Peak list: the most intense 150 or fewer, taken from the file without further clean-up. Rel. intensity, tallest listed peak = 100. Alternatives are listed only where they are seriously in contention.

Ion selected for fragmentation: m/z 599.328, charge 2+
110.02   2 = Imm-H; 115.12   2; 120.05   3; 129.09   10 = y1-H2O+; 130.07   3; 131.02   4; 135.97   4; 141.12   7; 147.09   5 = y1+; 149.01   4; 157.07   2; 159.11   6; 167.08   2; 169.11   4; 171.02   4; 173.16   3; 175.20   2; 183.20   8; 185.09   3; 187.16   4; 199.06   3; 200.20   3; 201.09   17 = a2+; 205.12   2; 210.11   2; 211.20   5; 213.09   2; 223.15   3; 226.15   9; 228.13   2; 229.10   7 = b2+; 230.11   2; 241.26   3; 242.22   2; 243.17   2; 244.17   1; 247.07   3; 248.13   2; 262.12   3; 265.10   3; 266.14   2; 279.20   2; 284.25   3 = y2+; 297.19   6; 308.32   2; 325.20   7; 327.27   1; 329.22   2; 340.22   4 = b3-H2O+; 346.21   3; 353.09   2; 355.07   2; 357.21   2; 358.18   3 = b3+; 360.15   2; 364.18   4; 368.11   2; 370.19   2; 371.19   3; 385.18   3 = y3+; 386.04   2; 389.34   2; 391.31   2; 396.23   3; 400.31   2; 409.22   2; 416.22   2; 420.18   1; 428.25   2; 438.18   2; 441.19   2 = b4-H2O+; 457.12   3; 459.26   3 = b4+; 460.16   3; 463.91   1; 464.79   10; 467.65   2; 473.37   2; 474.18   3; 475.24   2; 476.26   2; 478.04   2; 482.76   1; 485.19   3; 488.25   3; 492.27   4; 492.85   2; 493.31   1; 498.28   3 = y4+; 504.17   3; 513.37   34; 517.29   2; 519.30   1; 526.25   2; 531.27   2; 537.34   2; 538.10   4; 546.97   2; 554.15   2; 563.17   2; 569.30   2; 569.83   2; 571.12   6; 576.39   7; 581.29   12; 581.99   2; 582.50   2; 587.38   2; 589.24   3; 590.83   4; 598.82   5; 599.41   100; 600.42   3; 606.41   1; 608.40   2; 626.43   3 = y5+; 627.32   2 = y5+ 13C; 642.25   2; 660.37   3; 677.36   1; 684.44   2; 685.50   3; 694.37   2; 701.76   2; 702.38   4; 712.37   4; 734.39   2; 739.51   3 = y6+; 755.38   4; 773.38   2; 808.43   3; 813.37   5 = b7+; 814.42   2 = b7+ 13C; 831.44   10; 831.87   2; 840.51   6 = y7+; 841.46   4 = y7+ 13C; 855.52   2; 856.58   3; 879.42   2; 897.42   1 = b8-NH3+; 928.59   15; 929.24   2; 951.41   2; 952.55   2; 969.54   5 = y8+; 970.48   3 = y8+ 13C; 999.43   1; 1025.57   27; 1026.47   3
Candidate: DLETLQLTHK - near certain
Matched intensity: 15%
Cleavages seen: 8 of 9
Organism: Mus musculus
Precursor neutral mass: 1196.641 Da

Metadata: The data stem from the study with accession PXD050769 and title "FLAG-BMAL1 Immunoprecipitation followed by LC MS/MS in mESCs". The biological source of the sample is Mus musculus. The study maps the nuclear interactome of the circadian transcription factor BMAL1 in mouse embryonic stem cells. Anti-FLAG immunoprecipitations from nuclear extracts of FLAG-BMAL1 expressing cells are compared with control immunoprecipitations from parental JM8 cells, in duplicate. Experimental condition: strain: embryonic stem cells; material: nuclear extract; genotype: FLAG-BMAL1 expressing; treatment: anti-FLAG immunoprecipitation; extract: anti-FLAG pull-down, on-bead tryptic digest. The sample was digested using trypsin. Mass spectrometer LTQ Orbitrap, fragmentation HCD. The fragment scans are low resolution (about ±0.5 m/z).